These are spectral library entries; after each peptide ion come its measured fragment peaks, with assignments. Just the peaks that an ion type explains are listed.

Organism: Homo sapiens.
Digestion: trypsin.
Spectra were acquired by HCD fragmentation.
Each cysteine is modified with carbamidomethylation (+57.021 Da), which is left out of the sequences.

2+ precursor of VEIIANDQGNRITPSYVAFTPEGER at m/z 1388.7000
175.119=17.0 (y1)
229.118=4.6 (b2)
342.202=6.0 (b3)
361.182=25.9 (y3)
413.165=2.5 (int(PEGE))
570.251=10.9 (y5-NH3)
587.277=12.0 (y5)
671.300=3.1 (y6-NH3)
688.325=6.4 (y6)
835.397=2.8 (y7)
906.429=6.1 (y8)
910.452=2.6 (y16-NH3++)
947.476=3.8 (y17++)
1002.498=6.7 (y18-H2O++)
1002.995=12.4 (y18-NH3++)
1005.500=2.9 (y9)
1011.503=100.0 (y18++)
1060.014=1.4 (y19-H2O++)
1060.508=2.4 (y19-NH3++)
1069.017=3.4 (y19++)
1126.035=1.3 (y20++)
1161.560=1.3 (y21++)
1168.561=2.7 (y10)
1193.589=1.1 (b11-NH3)
1210.609=4.2 (b11)
1266.128=1.3 (y23-NH3++)
1274.643=13.7 (y23++)
1323.708=2.5 (b12)
1352.645=13.6 (y12)
1379.689=21.1 (precursor-H2O++)
1380.187=53.7 (precursor-NH3++)
1407.723=1.4 (b13-NH3)
1424.748=4.6 (b13)
1453.693=6.7 (y13)
1566.777=3.9 (y14)
1870.962=2.3 (b17)
1942.006=1.3 (b18)
2190.109=1.4 (b20)
Confidence in the match: confident, 99%

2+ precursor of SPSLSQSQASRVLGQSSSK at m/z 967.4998
143.118=8.6 (int(LG-CO))
157.097=6.9 (a2)
171.113=18.6 (int(LG))
185.092=9.7 (b2)
234.145=18.2 (y2)
254.113=14.8 (b3-H2O)
321.178=15.8 (y3)
367.199=8.6 (b4-H2O)
385.210=9.4 (b4)
408.209=36.3 (y4)
593.288=49.4 (y6)
600.297=7.2 (b6)
706.373=23.7 (y7)
775.400=21.7 (y15++)
805.443=15.2 (y8)
831.944=8.1 (y16++)
842.425=6.5 (b17-NH3++)
958.500=61.1 (precursor-H2O++)
958.996=100.0 (precursor-NH3++)
1048.573=26.9 (y10)
1119.616=32.8 (y11)
1129.564=16.6 (b11)
1200.627=7.6 (a12)
1228.626=27.4 (b12)
1247.660=18.7 (y12)
1334.702=42.6 (y13)
1341.717=45.7 (b13)
1398.732=8.3 (b14)
1462.755=20.2 (y14)
1526.793=25.0 (b15)
1527.797=26.0 (b15 isotope)
Confidence in the match: confident, 99%

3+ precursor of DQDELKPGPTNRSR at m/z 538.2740
226.082=5.3 (b2-H2O)
227.066=10.9 (b2-NH3)
242.186=3.8 (int(LK))
244.093=21.5 (b2)
245.075=5.7 (int(DE))
342.093=6.7 (b3-NH3)
359.120=10.6 (b3)
365.700=3.0 (y6++)
394.210=5.2 (y7++)
434.226=7.5 (y8-NH3++)
442.738=100.0 (y8++)
457.245=6.9 (y12+++)
471.133=3.1 (b4-NH3)
488.159=8.1 (b4)
498.271=3.6 (y9-NH3++)
499.930=9.2 (y13+++)
506.785=27.5 (y9++)
532.271=4.6 (precursor-H2O+++)
532.598=6.2 (precursor-NH3+++)
563.329=29.0 (y10++)
618.845=6.4 (y11-H2O++)
627.850=32.0 (y11++)
676.855=8.8 (y12-NH3++)
685.363=74.8 (y12++)
713.366=2.6 (y6-NH3)
740.875=3.3 (y13-NH3++)
787.417=2.8 (y7)
867.443=11.5 (y8-NH3)
884.463=10.2 (y8)
Confidence in the match: confident, 99%

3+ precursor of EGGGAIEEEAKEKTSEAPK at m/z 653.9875
102.056=23.9 (a1)
129.103=100.0 (y1-H2O)
130.087=10.3 (y1-NH3)
147.113=18.4 (y1)
159.076=5.0 (a2)
169.061=11.3 (b2-H2O)
186.088=4.6 (int(GGA))
187.071=4.9 (b2)
226.155=11.3 (y2-H2O)
244.166=32.1 (y2)
283.104=34.5 (b4-H2O)
315.203=7.0 (y3)
354.141=25.6 (b5-H2O)
544.802=4.6 (y10++)
632.331=7.1 (y6)
664.838=6.0 (y12-H2O++)
673.841=7.8 (y12++)
729.365=7.9 (y13-H2O++)
738.367=18.4 (y13++)
794.904=7.3 (y14++)
889.472=7.5 (y8)
Confidence in the match: confident, 99%